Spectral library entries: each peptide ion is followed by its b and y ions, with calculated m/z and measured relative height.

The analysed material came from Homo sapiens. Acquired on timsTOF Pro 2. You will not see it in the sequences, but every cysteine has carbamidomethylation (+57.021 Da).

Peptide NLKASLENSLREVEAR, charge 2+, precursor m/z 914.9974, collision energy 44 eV
375.199 [21.67] y3
427.266 [36.67] b4
474.267 [76.66] y4
514.298 [45.00] b5
603.310 [100.00] y5
756.425 [39.99] b7
759.411 [75.00] y6
1070.584 [95.02] b10
1073.570 [35.01] y9
1226.685 [33.33] b11
1583.839 [83.35] b14
1654.876 [35.01] b15

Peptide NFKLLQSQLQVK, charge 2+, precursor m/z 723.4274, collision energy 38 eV
246.181 [35.60] y2
262.119 [45.46] b2
374.240 [32.57] y3
390.214 [41.67] b3
487.324 [100.00] y4
503.298 [59.08] b4
615.382 [9.09] y5
616.382 [16.66] b5
702.414 [19.70] y6
830.473 [46.97] y7
831.472 [25.76] b7
943.557 [28.78] y8
1056.641 [50.00] y9
1072.615 [37.11] b9
1184.736 [30.30] y10
1200.674 [27.27] b10
1299.742 [8.33] b11

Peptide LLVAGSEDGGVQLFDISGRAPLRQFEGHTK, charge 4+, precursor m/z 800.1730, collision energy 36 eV
227.175 [37.84] b2
326.244 [56.74] b3
385.219 [13.51] y3
397.281 [62.16] b4
541.334 [14.87] b6
571.283 [31.08] y5
606.828 [33.79] y10 2+
642.346 [35.13] y11 2+
670.377 [72.95] b7
785.404 [14.87] b8
792.424 [13.51] y14 2+
846.410 [13.51] y7
848.966 [13.51] y15 2+
958.000 [100.00] b19 2+
980.013 [13.51] y17 2+
1036.555 [27.03] y18 2+
1100.585 [40.55] y19 2+
1150.119 [79.74] y20 2+
1207.140 [43.24] y22 2+
1264.654 [29.74] y23 2+
1401.202 [13.51] y26 2+

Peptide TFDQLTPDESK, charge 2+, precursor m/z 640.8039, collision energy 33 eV
249.123 [25.15] b2
364.150 [39.77] b3
478.214 [14.04] y4
492.209 [23.97] b4
575.267 [89.45] y5
605.293 [13.45] b5
676.315 [100.00] y6
789.399 [25.73] y7
917.457 [16.37] y8
1032.484 [15.21] y9
1179.553 [23.39] y10